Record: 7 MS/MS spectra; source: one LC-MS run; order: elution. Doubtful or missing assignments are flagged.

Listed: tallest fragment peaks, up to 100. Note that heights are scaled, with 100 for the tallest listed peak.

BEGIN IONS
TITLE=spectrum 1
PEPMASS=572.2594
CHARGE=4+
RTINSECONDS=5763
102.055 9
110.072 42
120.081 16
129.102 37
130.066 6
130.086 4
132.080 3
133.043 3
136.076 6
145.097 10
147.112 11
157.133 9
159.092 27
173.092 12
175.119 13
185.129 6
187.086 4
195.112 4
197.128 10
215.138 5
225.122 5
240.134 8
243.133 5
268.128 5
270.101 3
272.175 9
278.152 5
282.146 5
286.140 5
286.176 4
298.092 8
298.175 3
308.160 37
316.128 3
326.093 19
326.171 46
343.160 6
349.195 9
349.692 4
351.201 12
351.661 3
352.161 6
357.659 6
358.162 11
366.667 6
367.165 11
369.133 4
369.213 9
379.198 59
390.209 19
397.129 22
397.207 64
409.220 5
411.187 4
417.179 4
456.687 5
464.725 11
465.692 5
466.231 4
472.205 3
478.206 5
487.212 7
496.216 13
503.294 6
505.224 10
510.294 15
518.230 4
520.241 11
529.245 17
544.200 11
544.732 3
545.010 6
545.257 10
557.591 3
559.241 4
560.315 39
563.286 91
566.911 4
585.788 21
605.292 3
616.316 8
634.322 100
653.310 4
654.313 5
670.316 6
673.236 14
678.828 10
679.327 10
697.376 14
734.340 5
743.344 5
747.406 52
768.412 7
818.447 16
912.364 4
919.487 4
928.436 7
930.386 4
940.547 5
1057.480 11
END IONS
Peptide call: [Formyl]-C[Carbamidomethyl]HAFEKEWIEC[Carbamidomethyl]AHGIGGTR (0.80)
Peak annotations: 110.072 [imm. H]; 560.315 [y6]; 159.092 [imm. W]; 397.129 [b3]; 585.788 [y11²⁺]; 326.093 [b2]; 390.209 [y4]; 529.245 [y10²⁺]; 120.081 [imm. F]; 673.236 [b5]; 697.376 [y7]; 175.119 [y1]; 544.200 [b4]; 1057.480 [y10]; 520.241 [y10-H2O²⁺]; 464.725 [y9²⁺]; 679.327 [y12²⁺ iso1]; 678.828 [y12²⁺]; 102.055 [imm. E]; 349.195 [y7²⁺]; 298.092 [a2]; 768.412 [y8]; 928.436 [y9]; 503.294 [y5]; 670.316 [y12-NH3²⁺]; 465.692 [b7²⁺]; 743.344 [y13²⁺]; 456.687 [b7-H2O²⁺]; 734.340 [y13-H2O²⁺]; 654.313 [y17³⁺]; 369.133 [a3]; 930.386 [b7]; 912.364 [b7-H2O]; 133.043 [imm. C(cam)]

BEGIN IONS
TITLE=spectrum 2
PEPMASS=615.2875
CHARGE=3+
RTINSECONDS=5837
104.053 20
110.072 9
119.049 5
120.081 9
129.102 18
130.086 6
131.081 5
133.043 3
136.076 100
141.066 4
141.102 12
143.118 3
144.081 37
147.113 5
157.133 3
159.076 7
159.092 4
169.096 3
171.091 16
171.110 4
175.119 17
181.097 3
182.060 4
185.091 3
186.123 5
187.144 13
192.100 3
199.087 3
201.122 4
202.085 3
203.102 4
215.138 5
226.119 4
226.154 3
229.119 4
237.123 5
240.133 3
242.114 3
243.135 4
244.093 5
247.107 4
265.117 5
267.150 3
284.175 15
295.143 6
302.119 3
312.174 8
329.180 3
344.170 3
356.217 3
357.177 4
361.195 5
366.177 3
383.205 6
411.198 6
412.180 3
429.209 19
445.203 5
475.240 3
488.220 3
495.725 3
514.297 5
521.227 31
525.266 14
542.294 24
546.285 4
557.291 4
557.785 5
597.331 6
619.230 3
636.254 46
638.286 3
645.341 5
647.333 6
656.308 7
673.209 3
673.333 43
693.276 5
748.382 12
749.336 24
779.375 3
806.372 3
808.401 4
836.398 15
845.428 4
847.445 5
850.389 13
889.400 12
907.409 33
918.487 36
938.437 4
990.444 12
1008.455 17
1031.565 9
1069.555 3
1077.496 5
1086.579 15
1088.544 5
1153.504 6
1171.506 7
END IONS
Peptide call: [Carbamidomethyl]-KGADIMYTGTLDC[Carbamidomethyl]WR (0.30); KGAD[Carbamidomethyl]IMYTGTLDC[Carbamidomethyl]WR (0.25); K[Carbamidomethyl]GADIMYTGTLDC[Carbamidomethyl]WR (0.20)
Too few site-determining ions to place the modification firmly.
Peak annotations, assuming the first: 136.076 [imm. Y]; 636.254 [y4]; 673.333 [b6]; 907.409 [y7]; 521.227 [y3]; 749.336 [y5]; 542.294 [b5]; 104.053 [imm. M]; 429.209 [b4]; 1008.455 [y8]; 175.119 [y1]; 836.398 [b7]; 525.266 [b5-NH3]; 850.389 [y6]; 187.144 [int(TL-CO)]; 990.444 [y8-H2O]; 889.400 [y7-H2O]; 656.308 [b6-NH3]; 1171.506 [y9]; 159.076 [int(TG)]; 1153.504 [y9-H2O]; 411.198 [b4-H2O]; 186.123 [b1]; 237.123 [int(YT-CO)]; 131.081 [int(TG-CO)]; 514.297 [a5]; 215.138 [int(TL)]; 445.203 [y7-H2O²⁺]; 361.195 [y2]; 645.341 [a6]; 1077.496 [b10-H2O]; 265.117 [int(YT)]; 244.093 [int(GAD)]; 808.401 [a7]; 201.122 [int(DI-CO)]; 159.092 [imm. W]; 226.119 [b2-NH3]; 357.177 [int(GADI)]; 141.066 [int(TG-H2O)]; 229.119 [int(DI)]; 247.107 [int(YT-H2O)]; 495.725 [y8-H2O²⁺]; 619.230 [y4-NH3]; 412.180 [b4-NH3]; 344.170 [y2-NH3]; 133.043 [imm. C(cam)]

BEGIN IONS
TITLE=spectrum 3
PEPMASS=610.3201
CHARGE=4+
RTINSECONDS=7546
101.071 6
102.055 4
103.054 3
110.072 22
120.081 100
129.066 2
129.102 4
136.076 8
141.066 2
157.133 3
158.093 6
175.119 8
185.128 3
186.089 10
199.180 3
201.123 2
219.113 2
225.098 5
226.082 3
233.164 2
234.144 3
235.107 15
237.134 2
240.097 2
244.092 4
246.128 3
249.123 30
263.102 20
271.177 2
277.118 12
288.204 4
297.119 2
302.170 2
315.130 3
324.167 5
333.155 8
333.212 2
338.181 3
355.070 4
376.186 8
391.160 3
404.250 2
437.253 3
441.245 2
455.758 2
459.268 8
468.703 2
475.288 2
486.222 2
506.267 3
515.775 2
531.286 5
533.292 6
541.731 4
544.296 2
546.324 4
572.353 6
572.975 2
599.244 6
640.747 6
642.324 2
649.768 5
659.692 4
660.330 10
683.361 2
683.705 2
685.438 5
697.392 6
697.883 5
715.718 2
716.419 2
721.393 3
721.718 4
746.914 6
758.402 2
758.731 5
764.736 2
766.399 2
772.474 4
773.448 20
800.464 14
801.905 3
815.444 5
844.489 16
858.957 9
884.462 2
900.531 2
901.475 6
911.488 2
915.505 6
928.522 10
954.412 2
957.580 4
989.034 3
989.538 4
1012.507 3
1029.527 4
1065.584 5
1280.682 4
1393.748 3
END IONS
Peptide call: FENAFLSHVISQHQS[Formyl]LLGNIR (0.90)
Peak annotations: 120.081 [imm. F]; 249.123 [a2]; 110.072 [imm. H]; 800.464 [y7]; 277.118 [b2]; 186.089 [int(NA)]; 928.522 [y8]; 858.957 [y15²⁺]; 175.119 [y1]; 459.268 [y4]; 333.155 [int(NAF)]; 915.505 [y16²⁺]; 572.353 [y5]; 533.292 [y9²⁺]; 158.093 [y1-NH3]; 746.914 [y13²⁺]; 697.392 [y12²⁺]; 101.071 [imm. Q]; 225.098 [int(SH)]; 324.167 [int(SHV)]; 1065.584 [y9]; 685.438 [y6]; 815.444 [y14²⁺]; 1280.682 [y11]; 659.692 [y17³⁺]; 989.538 [y17²⁺ iso1]; 102.055 [imm. E]; 288.204 [y2]; 244.092 [int(EN)]; 437.253 [int(LSHV)]; 721.393 [y19³⁺]; 338.181 [int(LSH)]; 391.160 [b3]; 1393.748 [y12]; 315.130 [int(ENA)]; 989.034 [y17²⁺]; 226.082 [int(EN-H2O)]; 572.975 [y15³⁺]; 237.134 [int(HV)]; 219.113 [int(AF)]; 455.758 [y8-H2O²⁺]; 297.119 [int(ENA-H2O)]; 201.123 [int(LS)]; 271.177 [y2-NH3]; 911.488 [y8-NH3]

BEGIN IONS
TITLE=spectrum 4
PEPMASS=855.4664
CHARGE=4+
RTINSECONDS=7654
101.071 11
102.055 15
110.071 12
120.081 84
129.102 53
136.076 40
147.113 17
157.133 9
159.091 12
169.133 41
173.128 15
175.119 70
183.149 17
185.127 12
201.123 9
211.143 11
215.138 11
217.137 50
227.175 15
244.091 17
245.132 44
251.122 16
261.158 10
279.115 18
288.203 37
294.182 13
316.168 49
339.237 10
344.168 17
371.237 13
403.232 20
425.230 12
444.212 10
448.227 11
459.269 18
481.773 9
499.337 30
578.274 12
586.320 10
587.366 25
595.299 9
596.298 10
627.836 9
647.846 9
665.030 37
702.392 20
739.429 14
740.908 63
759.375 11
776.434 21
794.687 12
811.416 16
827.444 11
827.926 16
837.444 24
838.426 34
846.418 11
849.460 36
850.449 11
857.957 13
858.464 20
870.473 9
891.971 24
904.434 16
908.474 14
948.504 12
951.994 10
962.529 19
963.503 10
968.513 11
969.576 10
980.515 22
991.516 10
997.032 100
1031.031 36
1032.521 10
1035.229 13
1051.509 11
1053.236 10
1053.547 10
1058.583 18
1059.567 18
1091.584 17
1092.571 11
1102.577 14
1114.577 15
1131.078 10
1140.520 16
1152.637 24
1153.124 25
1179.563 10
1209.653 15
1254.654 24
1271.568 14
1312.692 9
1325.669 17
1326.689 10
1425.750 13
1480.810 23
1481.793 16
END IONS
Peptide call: LLLEGVENKLTPC[Carbamidomethyl]LKIIVIMDSYGSDLVER picked at isotope +1 (0.35)
Peak annotations: 175.119 [y1]; 316.168 [y5²⁺]; 136.076 [imm. Y]; 403.232 [y3]; 1140.520 [y10]; 227.175 [b2]; 102.055 [imm. E]; 1271.568 [y11]

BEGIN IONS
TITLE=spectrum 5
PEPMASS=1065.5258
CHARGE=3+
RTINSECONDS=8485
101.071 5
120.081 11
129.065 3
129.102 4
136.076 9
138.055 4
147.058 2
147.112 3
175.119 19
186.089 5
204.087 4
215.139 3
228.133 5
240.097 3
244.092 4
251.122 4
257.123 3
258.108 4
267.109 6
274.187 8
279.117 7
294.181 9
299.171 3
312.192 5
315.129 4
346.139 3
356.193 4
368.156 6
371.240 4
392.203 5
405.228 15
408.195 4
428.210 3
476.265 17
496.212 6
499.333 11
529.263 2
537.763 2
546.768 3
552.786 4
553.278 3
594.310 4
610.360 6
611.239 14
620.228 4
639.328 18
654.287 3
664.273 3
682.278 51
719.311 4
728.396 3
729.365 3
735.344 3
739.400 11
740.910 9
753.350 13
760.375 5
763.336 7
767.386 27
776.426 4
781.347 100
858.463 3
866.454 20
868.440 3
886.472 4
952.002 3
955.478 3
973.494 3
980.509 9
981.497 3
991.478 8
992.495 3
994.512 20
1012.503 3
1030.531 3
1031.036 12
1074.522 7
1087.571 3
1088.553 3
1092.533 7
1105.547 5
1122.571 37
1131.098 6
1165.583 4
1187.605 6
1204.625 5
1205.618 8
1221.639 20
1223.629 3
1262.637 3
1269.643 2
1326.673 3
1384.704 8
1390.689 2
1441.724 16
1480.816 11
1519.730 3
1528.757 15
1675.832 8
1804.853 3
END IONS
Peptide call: [Formyl]-THTQDAVPLTLGQEFSGYVQQVQYAMVR (0.70); T[Formyl]HTQDAVPLTLGQEFSGYVQQVQYAMVR (0.15)
Too few site-determining ions to place the modification firmly.
Peak annotations, assuming the first: 781.347 [b7]; 682.278 [b6]; 1122.571 [y9]; 767.386 [y6]; 1221.639 [y10]; 994.512 [y8]; 866.454 [y7]; 175.119 [y1]; 639.328 [y5]; 476.265 [y4]; 1441.724 [y12]; 405.228 [y3]; 1528.757 [y13]; 611.239 [b5]; 753.350 [a7]; 120.081 [imm. F]; 136.076 [imm. Y]; 294.181 [int(PLT-H2O)]; 274.187 [y2]; 1384.704 [y11]; 1205.618 [b11]; 991.478 [b9]; 1675.832 [y14]; 1074.522 [b10-H2O]; 763.336 [b7-H2O]; 1092.533 [b10]; 496.212 [b4]; 368.156 [b3]; 267.109 [b2]; 1187.605 [b11-H2O]; 760.375 [b14²⁺]; 228.133 [int(VQ)]; 186.089 [int(GQ)]; 101.071 [imm. Q]; 312.192 [int(PLT)]; 1105.547 [y9-NH3]; 594.310 [b11-H2O²⁺]; 315.129 [int(QDA)]; 356.193 [int(VQQ)]; 244.092 [int(QD)]; 258.108 [int(QE)]; 257.123 [int(QQ)]; 1262.637 [b12]; 215.139 [int(LT)]; 654.287 [a6]; 428.210 [int(LGQE)]; 1519.730 [b14]; 553.278 [y9-NH3²⁺]; 664.273 [b6-H2O]; 546.768 [b10²⁺]; 240.097 [b4-NH3²⁺]; 299.171 [int(LGQ)]; 1804.853 [y15]; 1390.689 [b13]; 537.763 [b10-H2O²⁺]

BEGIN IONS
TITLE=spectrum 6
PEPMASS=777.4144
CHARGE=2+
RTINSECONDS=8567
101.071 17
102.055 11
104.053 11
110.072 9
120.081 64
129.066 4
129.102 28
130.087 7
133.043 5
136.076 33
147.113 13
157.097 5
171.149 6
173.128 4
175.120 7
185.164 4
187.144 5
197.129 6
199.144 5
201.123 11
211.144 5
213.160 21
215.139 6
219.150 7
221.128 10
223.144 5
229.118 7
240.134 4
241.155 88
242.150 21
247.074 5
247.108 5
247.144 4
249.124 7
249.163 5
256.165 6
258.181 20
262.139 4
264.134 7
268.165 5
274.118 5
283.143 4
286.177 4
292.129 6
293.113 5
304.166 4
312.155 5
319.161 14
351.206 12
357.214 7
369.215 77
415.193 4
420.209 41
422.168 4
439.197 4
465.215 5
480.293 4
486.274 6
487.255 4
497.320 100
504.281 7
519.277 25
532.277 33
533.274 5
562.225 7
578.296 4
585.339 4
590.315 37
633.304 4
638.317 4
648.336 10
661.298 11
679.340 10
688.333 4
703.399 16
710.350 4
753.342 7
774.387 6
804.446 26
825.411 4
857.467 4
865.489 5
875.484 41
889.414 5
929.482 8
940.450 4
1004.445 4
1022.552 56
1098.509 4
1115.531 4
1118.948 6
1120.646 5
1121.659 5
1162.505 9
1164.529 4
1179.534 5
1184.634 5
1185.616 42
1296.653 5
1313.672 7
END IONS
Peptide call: [Formyl]-VIQYFATIAVTGDK (0.85)
Peak annotations: 241.155 [b2]; 369.215 [b3]; 120.081 [imm. F]; 1022.552 [y10]; 1185.616 [y11]; 420.209 [y4]; 875.484 [y9]; 590.315 [y6]; 532.277 [b4]; 136.076 [imm. Y]; 129.102 [y1-H2O]; 804.446 [y8]; 519.277 [y5]; 242.150 [int(IQ)]; 213.160 [a2]; 101.071 [imm. Q]; 703.399 [y7]; 319.161 [y3]; 147.113 [y1]; 351.206 [b3-H2O]; 201.123 [int(VT)]; 648.336 [y12-H2O²⁺]; 679.340 [b5]; 504.281 [a4]; 130.087 [y1-NH3]; 357.214 [int(ATIA)]; 264.134 [int(QY-CO)]; 1313.672 [y12]; 197.129 [int(TI-H2O)]; 292.129 [int(QY)]; 215.139 [int(TI)]; 1296.653 [y12-NH3]; 268.165 [int(ATI-H2O)]; 223.144 [b2-H2O]; 187.144 [int(TI-CO)]; 857.467 [y9-H2O]; 173.128 [int(VT-CO)]; 286.177 [int(ATI)]; 439.197 [int(QYF)]; 262.139 [y2]

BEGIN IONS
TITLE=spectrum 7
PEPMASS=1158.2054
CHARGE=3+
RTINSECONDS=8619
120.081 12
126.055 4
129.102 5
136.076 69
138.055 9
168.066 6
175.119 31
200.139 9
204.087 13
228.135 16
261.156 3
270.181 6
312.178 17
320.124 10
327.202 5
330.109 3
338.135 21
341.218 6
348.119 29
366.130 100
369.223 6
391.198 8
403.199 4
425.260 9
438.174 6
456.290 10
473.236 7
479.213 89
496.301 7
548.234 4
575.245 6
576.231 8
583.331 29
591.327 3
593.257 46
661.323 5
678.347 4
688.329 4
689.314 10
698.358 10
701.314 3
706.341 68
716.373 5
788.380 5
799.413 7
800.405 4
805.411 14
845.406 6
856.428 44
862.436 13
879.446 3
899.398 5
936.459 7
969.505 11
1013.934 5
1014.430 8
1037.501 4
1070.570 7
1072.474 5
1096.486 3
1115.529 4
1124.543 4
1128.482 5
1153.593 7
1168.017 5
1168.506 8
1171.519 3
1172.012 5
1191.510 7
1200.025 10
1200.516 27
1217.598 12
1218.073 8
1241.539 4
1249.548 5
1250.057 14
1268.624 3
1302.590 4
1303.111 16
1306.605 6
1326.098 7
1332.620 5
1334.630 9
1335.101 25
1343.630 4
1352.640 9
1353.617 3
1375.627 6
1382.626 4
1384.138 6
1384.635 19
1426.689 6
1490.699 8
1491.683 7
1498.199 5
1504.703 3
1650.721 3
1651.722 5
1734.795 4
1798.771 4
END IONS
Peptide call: [Formyl]-SSYLNIVGLVGSIDNDFC[Carbamidomethyl]GTDM[Oxidation]TIGTDSALHR (0.80)
Peak annotations: 366.130 [b3]; 479.213 [b4]; 136.076 [imm. Y]; 706.341 [b6]; 593.257 [b5]; 856.428 [y8]; 175.119 [y1]; 348.119 [b3-H2O]; 583.331 [y5]; 338.135 [a3]; 312.178 [y2]; 228.135 [int(LN)]; 1250.057 [y23²⁺ iso1]; 805.411 [b7]; 862.436 [b8]; 1217.598 [y11]; 120.081 [imm. F]; 969.505 [y9]; 1200.025 [y22²⁺]; 698.358 [y6]; 689.314 [b6-NH3]; 425.260 [y3]; 200.139 [int(LN-CO)]; 1490.699 [y14]; 391.198 [y7-H2O²⁺]; 1014.430 [y18²⁺ iso1]; 576.231 [b5-NH3]; 1326.098 [y25-NH3²⁺]; 496.301 [y4]; 1191.510 [y22-NH3²⁺]; 1153.593 [y11-CH4SO]; 799.413 [y7]; 1375.627 [y26-NH3²⁺]; 845.406 [b8-NH3]; 270.181 [int(IVG)]; 1426.689 [y14-CH4SO]; 341.218 [int(LNI)]; 1384.138 [y26²⁺]; 575.245 [b5-H2O]; 1651.722 [y15 iso1]; 788.380 [b7-NH3]; 1332.620 [y12]; 327.202 [int(NIV)]; 1249.548 [y23²⁺]; 1168.017 [y22-CH4SO²⁺]; 1013.934 [y18²⁺]; 899.398 [y16²⁺]; 688.329 [b6-H2O]; 678.347 [a6]; 1650.721 [y15]; 1268.624 [y12-CH4SO]

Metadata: Taxon: Mus musculus. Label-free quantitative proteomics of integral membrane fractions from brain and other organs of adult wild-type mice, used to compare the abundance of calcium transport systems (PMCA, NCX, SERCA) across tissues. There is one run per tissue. Recorded for this sample: genotype: wild type; material: skeletal muscle; extract: integral membrane fraction (carbonate-extracted); time: adult. Protease for the digest: trypsin.